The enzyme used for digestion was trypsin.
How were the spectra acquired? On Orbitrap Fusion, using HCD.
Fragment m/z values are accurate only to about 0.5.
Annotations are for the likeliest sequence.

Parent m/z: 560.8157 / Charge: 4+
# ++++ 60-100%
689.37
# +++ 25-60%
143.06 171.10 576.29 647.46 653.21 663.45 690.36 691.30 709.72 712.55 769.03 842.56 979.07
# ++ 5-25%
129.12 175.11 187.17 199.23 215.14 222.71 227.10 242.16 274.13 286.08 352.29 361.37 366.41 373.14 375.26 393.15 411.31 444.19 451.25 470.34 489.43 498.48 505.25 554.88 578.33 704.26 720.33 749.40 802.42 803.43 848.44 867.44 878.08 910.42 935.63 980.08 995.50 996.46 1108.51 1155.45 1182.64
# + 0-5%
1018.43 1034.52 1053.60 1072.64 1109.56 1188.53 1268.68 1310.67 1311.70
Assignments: 175.11 = y1; 274.13 = y2; 505.25 = y5; 576.29 = y6; 689.37 = y7; 802.42 = y8; 470.34 = y9^2; 1053.60 = y10; 1182.64 = y11; 1310.67 = y12; 712.55 = y13^2; 769.03 = y14^2; 842.56 = y15^2; 878.08 = y16^2; 935.63 = y17^2; 979.07 = y18^2; 653.21 = y18^3; 709.72 = y20^3; 171.10 = b2; 704.26 = b7; 720.33 = b13^2; 143.06 = a2; 690.36 = y7 M+1; 803.43 = y8 M+1; 1311.70 = y12 M+1
Hits:
- LGLSDAFLIKENHIIASGSVR (0.99)
PTMs: none | Calculated mass: 2239.2325 Da | Precursor mass error: +0.5 ppm | Matched intensity: 63% | Bonds covered: 18 of 20 | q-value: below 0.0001